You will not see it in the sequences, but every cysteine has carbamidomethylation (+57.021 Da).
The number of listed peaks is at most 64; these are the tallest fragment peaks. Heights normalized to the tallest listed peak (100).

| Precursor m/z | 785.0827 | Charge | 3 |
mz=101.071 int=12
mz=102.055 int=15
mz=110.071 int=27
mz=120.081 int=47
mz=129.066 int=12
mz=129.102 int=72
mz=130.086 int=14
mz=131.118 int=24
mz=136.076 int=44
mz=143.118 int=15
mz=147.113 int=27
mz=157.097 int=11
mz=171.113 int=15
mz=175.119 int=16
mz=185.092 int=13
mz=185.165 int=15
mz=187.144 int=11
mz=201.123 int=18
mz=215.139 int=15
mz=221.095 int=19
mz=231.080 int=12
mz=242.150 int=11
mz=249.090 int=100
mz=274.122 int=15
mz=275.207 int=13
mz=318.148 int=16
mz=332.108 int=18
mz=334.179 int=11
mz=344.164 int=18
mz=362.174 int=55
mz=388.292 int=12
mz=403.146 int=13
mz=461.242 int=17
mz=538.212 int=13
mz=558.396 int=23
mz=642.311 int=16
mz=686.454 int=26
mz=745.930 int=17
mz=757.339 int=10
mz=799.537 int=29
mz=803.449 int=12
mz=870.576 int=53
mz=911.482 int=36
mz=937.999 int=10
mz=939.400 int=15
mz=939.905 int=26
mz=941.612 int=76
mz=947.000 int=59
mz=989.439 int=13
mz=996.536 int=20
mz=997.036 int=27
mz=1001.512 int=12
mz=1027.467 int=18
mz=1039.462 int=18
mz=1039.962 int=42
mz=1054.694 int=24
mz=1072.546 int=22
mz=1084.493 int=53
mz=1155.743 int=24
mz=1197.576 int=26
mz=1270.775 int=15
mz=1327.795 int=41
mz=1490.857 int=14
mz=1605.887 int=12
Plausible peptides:
1. M(ox)TLVASEDYGDTLAAIQGLLKK 99%
PTMs: oxidation on M1 | Formula: C103H173N25O35S | Theoretical neutral mass: 2352.2247 Da | Explained intensity: 69% | Backbone bonds with an ion: 18 of 21 | Species: Homo sapiens | Measured neutral mass: 2352.226 Da | Residues the ladder does not order: M1-T2, S6-E7, G18-L19
Labelled peaks:
- 101.071: Q immonium
- 102.055: E immonium
- 129.102: y1-H2O
- 130.086: y1-NH3
- 136.076: Y immonium
- 143.118: int. VA-CO
- 147.113: y1
- 171.113: int. VA
- 185.092: b2-CH4SO
- 187.144: int. TL-CO
- 215.139: int. TL
- 221.095: a2
- 231.080: b2-H2O
- 242.150: int. IQ
- 249.090: b2
- 275.207: y2
- 332.108: int. SED
- 334.179: a3
- 344.164: b3-H2O
- 362.174: b3
- 388.292: y3
- 403.146: int. ASED
- 461.242: b4
- 558.396: y5
- 686.454: y6
- 745.930: y14++
- 799.537: y7
- 803.449: y15++
- 870.576: y8
- 911.482: y17++
- 937.999: y18-H2O++
- 941.612: y9
- 947.000: y18++
- 996.536: y19++
- 997.036: y19++ isotope
- 1054.694: y10
- 1155.743: y11
- 1270.775: y12
- 1327.795: y13
- 1490.857: y14
- 1605.887: y15

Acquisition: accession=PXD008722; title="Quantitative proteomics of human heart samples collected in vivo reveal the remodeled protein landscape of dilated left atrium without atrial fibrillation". Organism of origin: Homo sapiens. Experimental condition: material: right atrium biopsy; clinical group: mitral valve regurgitation; fraction: 5. Peptides were produced with trypsin as the protease. How were the spectra acquired? On Q Exactive, using HCD.